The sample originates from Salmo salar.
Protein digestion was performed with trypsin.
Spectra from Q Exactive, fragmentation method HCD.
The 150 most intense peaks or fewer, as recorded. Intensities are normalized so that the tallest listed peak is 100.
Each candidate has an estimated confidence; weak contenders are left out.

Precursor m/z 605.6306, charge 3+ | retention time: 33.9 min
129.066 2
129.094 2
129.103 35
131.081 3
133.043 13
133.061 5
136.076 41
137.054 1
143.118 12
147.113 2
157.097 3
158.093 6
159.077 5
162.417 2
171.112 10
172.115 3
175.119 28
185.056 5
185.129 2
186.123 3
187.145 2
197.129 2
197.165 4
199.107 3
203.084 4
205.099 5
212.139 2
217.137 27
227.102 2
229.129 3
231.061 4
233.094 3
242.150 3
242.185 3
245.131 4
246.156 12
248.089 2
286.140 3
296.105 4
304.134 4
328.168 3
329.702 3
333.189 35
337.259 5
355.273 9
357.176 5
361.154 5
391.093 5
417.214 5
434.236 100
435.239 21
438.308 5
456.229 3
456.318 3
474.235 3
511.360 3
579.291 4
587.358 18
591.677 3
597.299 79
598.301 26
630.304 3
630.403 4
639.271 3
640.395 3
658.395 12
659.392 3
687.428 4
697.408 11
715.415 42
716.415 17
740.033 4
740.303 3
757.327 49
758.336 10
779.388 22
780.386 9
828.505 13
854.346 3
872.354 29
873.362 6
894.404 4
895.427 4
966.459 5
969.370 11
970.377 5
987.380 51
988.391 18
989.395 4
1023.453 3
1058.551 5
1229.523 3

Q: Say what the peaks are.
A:
175.119  y_1
246.156  y_2
333.189  y_3
434.236  y_4
597.299  y_5
757.327  y_6
872.354  y_7
987.380  y_8
242.185  b_2
355.273  b_3
456.318  b_4
587.358  b_5
658.395  b_6
329.702  b_6 2+
715.415  b_7
828.505  b_8
1058.551  b_10
158.093  y_1-NH3
229.129  y_2-NH3
417.214  y_4-NH3
579.291  y_5-H2O
740.303  y_6-NH3
854.346  y_7-H2O
969.370  y_8-H2O
337.259  b_3-H2O
438.308  b_4-H2O
697.408  b_7-H2O
630.403  a_6
129.066  internal AG
131.081  internal SA-CO
143.118  internal GI-CO
159.077  internal SA
171.112  internal GI
203.084  internal MA
205.099  internal TM-CO
231.061  internal DD
233.094  internal TM
242.150  internal AGI
286.140  internal GID
304.134  internal TMA
357.176  internal AGID
361.154  internal TMAG
391.093  internal DDC[Carbamidomethyl]
133.043  Imm-C(cam)
136.076  Imm-Y
435.239  y_4 isotope
598.301  y_5 isotope
659.392  b_6 isotope
716.415  b_7 isotope
758.336  y_6 isotope
873.362  y_7 isotope
970.377  y_8-H2O isotope
988.391  y_8 isotope
989.395  y_8 2nd isotope

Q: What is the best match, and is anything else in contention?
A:
- KLLTMAGIDDC[Carbamidomethyl]YTSAR (0.99)

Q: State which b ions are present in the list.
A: b2, b3, b4, b5, b6, b7, b8 and b10.

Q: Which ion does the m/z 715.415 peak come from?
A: Identity of m/z 715.415: b_7 - the first 7 residues (KLLTMAG), charge 1+.

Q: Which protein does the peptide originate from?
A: Small ribosomal subunit protein uS5 (rps2, B5DGA8), residues 201 to 216.